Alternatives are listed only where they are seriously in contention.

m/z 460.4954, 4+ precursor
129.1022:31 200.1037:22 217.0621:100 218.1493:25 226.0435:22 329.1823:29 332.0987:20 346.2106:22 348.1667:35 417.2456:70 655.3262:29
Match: KDASLAELHSAADIAQAK, uncertain, 60%
Observed mass: 1837.952 Da
Peak identities:
218.15,y2 +AK
346.21,y3 +Q
417.25,y4 +A
655.33,b13++
129.10,y1-H2O
329.18,y3-NH3
200.10,internal AQ

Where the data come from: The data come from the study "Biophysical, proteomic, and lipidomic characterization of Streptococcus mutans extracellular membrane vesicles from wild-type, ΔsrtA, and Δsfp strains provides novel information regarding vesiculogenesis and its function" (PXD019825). Material from Streptococcus mutans serotype C was analysed. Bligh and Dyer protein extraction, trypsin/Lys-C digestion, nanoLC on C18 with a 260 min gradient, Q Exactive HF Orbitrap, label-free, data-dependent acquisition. Conditions of this sample: material: cytoplasmic membrane; medium: Terleckyj defined medium; genotype: sfp deletion. Peptides were produced with trypsin as the protease. Instrument | Q Exactive HF.